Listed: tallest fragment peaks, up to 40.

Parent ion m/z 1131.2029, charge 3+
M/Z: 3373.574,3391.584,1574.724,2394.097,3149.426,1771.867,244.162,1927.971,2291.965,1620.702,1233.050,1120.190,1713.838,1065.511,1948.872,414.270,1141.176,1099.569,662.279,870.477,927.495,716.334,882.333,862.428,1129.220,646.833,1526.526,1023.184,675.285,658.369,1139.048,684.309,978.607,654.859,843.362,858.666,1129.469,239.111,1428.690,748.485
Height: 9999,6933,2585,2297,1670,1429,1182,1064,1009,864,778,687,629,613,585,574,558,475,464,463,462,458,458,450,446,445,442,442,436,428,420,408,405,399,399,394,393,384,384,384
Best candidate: H[+57.0215]GGDIFSTDQWYGVGTGLTNETAGNNDLGIPK 0.35
Precursor neutral mass: 3390.587 Da
Interpreted peaks: 244.162 [y2 +PK]; 414.270 [y4 +GI]; 870.477 [y8]; 927.495 [y9 +G]; 1099.569 [y11 +TA]; 1771.867 [y18]; 1927.971 [y20 +GV]; 1139.048 [y22++ +WY]; 684.309 [b6]; 1620.702 [b14]; 1948.872 [b18]; 2394.097 [b22]; 1233.050 [b23++ +A]; 1574.724 [b30++]; 3391.584 [p]

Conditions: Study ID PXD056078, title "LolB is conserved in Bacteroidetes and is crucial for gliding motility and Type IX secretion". The sample was obtained from Flavobacterium johnsoniae. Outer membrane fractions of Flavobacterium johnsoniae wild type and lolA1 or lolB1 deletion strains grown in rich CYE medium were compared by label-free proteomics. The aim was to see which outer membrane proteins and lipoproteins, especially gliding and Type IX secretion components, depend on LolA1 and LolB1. The digestion used trypsin. Instrument: timsTOF Pro.